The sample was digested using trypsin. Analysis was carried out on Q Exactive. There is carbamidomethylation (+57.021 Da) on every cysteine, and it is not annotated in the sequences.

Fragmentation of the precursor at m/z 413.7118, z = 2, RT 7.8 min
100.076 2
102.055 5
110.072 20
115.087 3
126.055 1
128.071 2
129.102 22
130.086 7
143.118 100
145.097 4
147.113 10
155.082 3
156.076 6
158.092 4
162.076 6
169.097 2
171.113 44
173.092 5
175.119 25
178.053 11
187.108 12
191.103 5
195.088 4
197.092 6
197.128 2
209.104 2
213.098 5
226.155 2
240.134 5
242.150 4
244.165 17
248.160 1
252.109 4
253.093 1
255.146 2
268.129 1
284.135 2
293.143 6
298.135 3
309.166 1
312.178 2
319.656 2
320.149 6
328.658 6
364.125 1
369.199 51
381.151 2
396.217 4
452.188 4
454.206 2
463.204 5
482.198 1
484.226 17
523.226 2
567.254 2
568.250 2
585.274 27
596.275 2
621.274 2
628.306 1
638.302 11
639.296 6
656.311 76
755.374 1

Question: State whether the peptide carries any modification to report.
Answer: No reportable modification.

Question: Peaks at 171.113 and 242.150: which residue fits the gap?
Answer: The residue mass of alanine (A) is 71.037, which matches the gap of 71.037.

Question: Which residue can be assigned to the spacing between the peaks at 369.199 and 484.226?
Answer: The observed gap, 115.027, agrees with the residue mass of aspartate (D), 115.027.

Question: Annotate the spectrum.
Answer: {"y1 +R": 175.119, "y2 +H": 312.178, "y3 +G": 369.199, "y4 +D": 484.226, "y5 +T": 585.274, "y5^2": 293.143, "y6 +A": 656.311, "y6^2": 328.658, "y7 +V": 755.374, "b2 +AV": 171.113, "b3 +A": 242.150, "y1-NH3": 158.092, "y5-NH3": 568.250, "y5-H2O^2": 284.135, "y6-H2O": 638.302, "y6-H2O^2": 319.656, "y6-NH3^2": 320.149, "a2": 143.118, "internal AT-CO": 145.097, "internal AT-H2O": 155.082, "internal AT": 173.092, "internal GH": 195.088, "H immonium": 110.072}

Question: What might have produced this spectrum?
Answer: AVATDGHR
Confidence: very strong

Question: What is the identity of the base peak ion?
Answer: The identity of the m/z 143.118 peak is a2: the first 2 residues (AV), charge 1+, minus CO.

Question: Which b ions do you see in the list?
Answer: b2 and b3.

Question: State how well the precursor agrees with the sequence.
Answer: The deviation from the calculated m/z of 413.7119 is -0.3 ppm.

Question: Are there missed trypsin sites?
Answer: Zero missed sites.